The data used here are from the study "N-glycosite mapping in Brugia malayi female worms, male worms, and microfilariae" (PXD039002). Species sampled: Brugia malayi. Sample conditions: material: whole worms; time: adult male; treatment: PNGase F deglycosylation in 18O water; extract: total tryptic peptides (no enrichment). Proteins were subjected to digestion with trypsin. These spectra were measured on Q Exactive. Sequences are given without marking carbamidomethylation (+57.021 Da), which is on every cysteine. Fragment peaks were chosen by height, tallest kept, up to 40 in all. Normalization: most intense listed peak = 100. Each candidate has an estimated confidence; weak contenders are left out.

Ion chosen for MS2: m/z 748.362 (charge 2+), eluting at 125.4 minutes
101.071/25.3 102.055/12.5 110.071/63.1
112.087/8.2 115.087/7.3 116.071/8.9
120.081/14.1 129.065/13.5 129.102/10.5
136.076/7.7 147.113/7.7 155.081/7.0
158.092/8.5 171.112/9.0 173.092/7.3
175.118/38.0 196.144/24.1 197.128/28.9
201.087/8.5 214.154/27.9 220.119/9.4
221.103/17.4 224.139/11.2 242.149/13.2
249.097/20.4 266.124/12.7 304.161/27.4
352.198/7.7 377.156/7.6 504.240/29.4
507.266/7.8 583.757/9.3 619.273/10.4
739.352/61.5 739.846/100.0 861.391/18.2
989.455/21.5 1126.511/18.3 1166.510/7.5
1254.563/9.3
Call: QIQHQLEDAEER - 99%
PTMs: none
Chemical formula: C61H98N20O24
Calculated monoisotopic mass: 1494.7063 Da
Explained intensity: 72%
Backbone bonds with an ion: 8 of 11
Observed mass: 1494.709 Da
Order not shown by the fragments: Q1-I2, L6-E7, A9-E10
Peak assignments:
- 175.118: y(1)
- 304.161: y(2)
- 504.240: y(4)
- 619.273: y(5)
- 861.391: y(7)
- 989.455: y(8)
- 1126.511: y(9)
- 1254.563: y(10)
- 242.149: b(2)
- 507.266: b(4)
- 158.092: y(1)-NH3
- 224.139: b(2)-H2O
- 352.198: b(3)-H2O
- 101.071: a(1)
- 214.154: a(2)
- 739.352: precursor-H2O 2+
- 739.846: precursor-NH3 2+
- 173.092: int AE-CO
- 201.087: int AE
- 266.124: int QH
- 102.055: imm E
- 110.071: imm H
- 112.087: imm R-NH3